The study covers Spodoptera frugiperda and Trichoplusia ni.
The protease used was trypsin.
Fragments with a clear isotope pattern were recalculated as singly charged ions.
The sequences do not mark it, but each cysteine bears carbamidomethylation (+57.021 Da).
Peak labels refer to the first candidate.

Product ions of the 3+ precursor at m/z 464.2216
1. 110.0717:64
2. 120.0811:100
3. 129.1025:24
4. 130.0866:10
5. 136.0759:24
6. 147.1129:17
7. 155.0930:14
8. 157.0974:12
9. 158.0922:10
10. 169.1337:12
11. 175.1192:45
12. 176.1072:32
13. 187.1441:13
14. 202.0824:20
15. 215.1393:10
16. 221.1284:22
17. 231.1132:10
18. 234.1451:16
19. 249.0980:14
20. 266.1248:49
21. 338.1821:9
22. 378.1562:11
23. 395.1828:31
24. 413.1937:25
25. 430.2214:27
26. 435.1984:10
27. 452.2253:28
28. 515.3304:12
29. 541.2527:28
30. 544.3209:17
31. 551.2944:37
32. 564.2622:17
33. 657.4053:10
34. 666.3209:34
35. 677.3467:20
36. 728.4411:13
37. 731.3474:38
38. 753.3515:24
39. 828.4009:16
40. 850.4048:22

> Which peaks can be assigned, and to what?
120.0811 (imm(F)), 110.0717 (imm(H)), 266.1248 (b2), 175.1192 (y1), 551.2944 (y4), 666.3209 (y5), 395.1828 (b3-H2O), 541.2527 (b4), 452.2253 (y3), 413.1937 (b3), 136.0759 (imm(Y)), 753.3515 (y6), 850.4048 (y7), 249.0980 (b2-NH3), 158.0922 (y1-NH3), 435.1984 (y3-NH3), 338.1821 (y2)

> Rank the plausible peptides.
HQFQPSDVNYR (prob. 0.99)